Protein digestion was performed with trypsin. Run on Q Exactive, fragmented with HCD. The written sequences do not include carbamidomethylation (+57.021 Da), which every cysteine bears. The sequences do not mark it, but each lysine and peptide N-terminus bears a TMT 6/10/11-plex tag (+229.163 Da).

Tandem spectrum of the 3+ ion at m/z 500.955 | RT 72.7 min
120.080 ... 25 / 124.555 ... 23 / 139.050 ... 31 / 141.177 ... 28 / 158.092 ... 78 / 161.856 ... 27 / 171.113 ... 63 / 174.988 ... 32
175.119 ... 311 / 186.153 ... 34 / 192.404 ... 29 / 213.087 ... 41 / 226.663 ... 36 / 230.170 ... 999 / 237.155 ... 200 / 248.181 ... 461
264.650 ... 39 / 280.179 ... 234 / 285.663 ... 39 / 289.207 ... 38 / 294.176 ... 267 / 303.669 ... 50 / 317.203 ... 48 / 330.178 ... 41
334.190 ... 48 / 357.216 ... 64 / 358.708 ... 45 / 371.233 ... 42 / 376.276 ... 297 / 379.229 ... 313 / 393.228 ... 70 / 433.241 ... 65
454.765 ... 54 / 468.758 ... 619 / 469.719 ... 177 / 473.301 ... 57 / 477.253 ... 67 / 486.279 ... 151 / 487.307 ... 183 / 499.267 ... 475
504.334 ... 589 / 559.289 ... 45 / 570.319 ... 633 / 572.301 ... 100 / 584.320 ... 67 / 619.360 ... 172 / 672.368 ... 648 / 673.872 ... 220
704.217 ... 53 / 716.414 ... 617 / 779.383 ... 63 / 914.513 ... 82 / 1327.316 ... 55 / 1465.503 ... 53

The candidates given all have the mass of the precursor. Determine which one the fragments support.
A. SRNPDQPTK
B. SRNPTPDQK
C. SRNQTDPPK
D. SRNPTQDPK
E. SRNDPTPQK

B fits best.

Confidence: high
Ions assigned: 230.170 whole tag | 570.319 b3-NH3 | 716.414 y4 | 504.334 y2 | 499.267 b7²⁺ | 376.276 y1 | 294.176 b3²⁺ | 237.155 b2²⁺ | 487.307 y2-NH3 | 619.360 y3 | 914.513 y6 | 393.228 b5²⁺ | 584.320 y8-NH3²⁺ | 433.241 b6-NH3²⁺ | 473.301 b2 | 334.190 b4-NH3²⁺ | 317.203 b1 | 358.708 y4²⁺ | 213.087 int(PD) | 285.663 b3-NH3²⁺ | 289.207 a1